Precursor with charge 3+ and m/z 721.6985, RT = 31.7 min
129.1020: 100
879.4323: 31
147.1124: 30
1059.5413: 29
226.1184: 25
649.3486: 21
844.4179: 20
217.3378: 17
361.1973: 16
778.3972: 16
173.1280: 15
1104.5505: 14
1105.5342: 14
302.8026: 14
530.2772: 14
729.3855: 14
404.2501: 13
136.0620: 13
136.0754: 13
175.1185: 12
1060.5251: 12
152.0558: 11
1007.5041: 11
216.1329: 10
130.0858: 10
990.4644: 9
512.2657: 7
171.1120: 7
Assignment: SKDKRDITDPQTESSASGLK
Posterior probability: 90%
Modified residues: none
Chemical formula: C88H151N27O36
Theoretical neutral mass: 2162.0815 Da
Neutral mass: 2162.074 Da
Stretches of unproven order: S1-K2, D3-D9, S14-A16, S17-L19
Fragment ions: 129.1020 y1-H2O, 879.4323 y9, 147.1124 y1, 1059.5413 b9, 226.1184 int. PQ, 649.3486 y7, 844.4179 y16-NH3^2, 778.3972 y8, 1104.5505 y11, 530.2772 b9^2, 404.2501 y4, 1007.5041 y10, 216.1329 b2, 130.0858 y1-NH3, 990.4644 y10-NH3, 171.1120 int. GL

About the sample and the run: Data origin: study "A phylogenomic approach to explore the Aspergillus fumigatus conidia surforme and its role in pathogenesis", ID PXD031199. Conditions of this sample: material: conidial surface peptides (trypsin shaving); medium: potato dextrose agar. Proteins were cut into peptides with trypsin. For these measurements the instrument was Q Exactive HF.